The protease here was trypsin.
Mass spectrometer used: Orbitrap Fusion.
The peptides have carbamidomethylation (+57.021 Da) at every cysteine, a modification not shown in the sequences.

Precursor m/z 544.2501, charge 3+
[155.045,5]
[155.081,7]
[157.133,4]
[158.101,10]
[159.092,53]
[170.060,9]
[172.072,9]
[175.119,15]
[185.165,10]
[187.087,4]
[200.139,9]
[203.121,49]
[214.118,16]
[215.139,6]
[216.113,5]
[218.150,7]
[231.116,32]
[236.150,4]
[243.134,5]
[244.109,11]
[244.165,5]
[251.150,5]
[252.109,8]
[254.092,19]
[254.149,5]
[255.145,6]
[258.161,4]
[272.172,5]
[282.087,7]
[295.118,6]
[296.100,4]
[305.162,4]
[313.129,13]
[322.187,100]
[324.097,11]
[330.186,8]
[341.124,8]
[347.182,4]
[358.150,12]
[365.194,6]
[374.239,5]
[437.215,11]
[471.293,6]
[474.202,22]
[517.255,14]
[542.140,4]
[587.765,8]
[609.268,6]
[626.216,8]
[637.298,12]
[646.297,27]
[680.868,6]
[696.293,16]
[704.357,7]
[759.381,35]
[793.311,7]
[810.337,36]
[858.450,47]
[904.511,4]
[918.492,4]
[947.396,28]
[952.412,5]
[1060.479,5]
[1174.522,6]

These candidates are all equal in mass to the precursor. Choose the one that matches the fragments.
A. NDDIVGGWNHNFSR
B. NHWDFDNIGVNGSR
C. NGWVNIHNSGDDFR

C: NGWVNIHNSGDDFR. Matches (b and y ions) = 1 for A, 2 for B and 14 for C.

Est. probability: 99%
Peak identities: b2-NH3 = 155.045; immonium W = 159.092; b2 = 172.072; y1 = 175.119; VN internal = 214.118; GW-CO internal = 216.113; GW internal = 244.109; IH internal = 251.150; HN internal = 252.109; y2-NH3 = 305.162; y2 = 322.187; b3-NH3 = 341.124; b3 = 358.150; NIH internal = 365.194; y3 = 437.215; y8++ = 474.202; y10++ = 587.765; y5 = 609.268; y11++ = 637.298; y6 = 696.293; y7-NH3 = 793.311; y7 = 810.337; y8 = 947.396; y9 = 1060.479; y10 = 1174.522